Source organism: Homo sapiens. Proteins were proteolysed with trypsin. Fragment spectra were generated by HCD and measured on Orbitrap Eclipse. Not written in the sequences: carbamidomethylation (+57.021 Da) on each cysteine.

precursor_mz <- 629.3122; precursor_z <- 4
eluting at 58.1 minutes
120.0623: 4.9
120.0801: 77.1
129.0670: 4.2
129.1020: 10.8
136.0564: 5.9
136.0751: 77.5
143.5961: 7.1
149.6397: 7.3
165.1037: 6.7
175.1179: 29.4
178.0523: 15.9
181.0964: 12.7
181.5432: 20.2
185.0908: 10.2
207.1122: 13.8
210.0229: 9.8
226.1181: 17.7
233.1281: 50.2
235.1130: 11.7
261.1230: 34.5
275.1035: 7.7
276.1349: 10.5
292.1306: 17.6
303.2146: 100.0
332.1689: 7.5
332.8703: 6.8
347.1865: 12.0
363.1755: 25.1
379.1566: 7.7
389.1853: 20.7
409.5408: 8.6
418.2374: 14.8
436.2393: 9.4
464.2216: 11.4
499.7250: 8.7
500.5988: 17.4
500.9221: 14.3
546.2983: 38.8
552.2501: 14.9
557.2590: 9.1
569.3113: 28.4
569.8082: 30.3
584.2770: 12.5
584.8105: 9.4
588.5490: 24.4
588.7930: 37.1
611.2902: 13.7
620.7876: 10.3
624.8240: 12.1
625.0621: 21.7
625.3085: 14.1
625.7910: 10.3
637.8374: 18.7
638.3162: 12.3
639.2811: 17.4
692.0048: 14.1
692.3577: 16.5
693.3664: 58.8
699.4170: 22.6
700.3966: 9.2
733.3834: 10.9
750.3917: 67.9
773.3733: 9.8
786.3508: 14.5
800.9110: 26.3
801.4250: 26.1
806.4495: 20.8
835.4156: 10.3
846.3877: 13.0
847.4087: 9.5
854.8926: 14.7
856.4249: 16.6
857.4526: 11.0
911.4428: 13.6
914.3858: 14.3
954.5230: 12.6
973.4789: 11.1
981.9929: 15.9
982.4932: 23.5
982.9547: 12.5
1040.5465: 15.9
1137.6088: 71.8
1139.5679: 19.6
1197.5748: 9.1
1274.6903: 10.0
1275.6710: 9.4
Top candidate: YPYQSFQTPQHPSFLFQDKR (99%)
Mods: none
Chemical formula: C118H164N30O32
Monoisotopic mass: 2513.2128 Da
Error: +2.7 ppm
Share of listed intensity explained: 67%
Backbone bonds with an ion: 16 of 19
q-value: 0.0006
From protein: Galectin-3-binding protein (LGALS3BP, Q08380)
Organism: Homo sapiens
Precursor neutral mass: 2513.220 Da
Peptide ends: one end was not made by the enzyme
Order taken from the database: Y3-Q4, P9-Q10, S13-F14
Fragment assignments: 303.21: y2, 136.08: imm. Y, 120.08: imm. F, 1137.61: y9, 750.39: y12^2, 693.37: y5, 233.13: a2, 546.30: y4, 261.12: b2, 569.81: y9^2 isotope, 175.12: y1, 569.31: y9^2, 800.91: y13^2, 363.18: int. PQH, 588.55: y19^4, 982.49: y16^2 isotope, 625.06: parent-17^4, 806.45: y6, 389.19: int. PYQ, 637.84: y10^2, 226.12: int. PQ, 292.13: int. YQ, 500.60: y12^3, 639.28: b5, 856.42: y14-17^2, 981.99: y16^2, 1040.55: y8, 552.25: b4, 418.24: y3, 854.89: b14^2, 786.35: b6, 625.31: parent-17^4 isotope, 911.44: b15^2, 846.39: b14-17^2, 347.19: y5^2, 973.48: y16-17^2, 276.13: int. FQ, 185.09: int. PS, 143.60: y2-17^2